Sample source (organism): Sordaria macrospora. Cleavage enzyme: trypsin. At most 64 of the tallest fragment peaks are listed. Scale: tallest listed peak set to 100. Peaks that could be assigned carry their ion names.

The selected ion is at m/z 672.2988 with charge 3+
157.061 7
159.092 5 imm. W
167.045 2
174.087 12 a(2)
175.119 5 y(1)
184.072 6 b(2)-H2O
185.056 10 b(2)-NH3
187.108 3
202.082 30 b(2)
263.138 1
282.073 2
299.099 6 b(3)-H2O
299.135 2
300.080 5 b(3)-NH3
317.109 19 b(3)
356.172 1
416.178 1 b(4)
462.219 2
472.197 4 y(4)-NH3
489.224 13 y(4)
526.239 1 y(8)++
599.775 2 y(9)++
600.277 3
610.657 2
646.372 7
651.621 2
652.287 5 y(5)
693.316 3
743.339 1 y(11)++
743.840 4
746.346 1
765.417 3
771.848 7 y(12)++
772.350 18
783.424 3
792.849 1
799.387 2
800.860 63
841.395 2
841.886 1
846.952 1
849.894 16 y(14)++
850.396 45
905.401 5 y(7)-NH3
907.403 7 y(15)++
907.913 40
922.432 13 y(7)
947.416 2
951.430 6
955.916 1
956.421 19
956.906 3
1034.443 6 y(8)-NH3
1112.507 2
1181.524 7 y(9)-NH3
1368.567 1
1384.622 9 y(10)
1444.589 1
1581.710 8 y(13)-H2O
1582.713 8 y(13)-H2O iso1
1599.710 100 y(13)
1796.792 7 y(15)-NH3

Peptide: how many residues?
A total of 17 residues.

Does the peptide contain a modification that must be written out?
Yes: carbamidomethylation on C16.

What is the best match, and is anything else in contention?
* NSDVGGTWFENRYPGC[Carbamidomethyl]R [0.99]

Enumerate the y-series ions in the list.
y1, y4, y5, y7, y8, y9, y10, y11, y12, y13, y14 and y15.

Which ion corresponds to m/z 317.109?
You are looking at b(3) at m/z 317.109, which corresponds to the first 3 residues (NSD), charge 1+.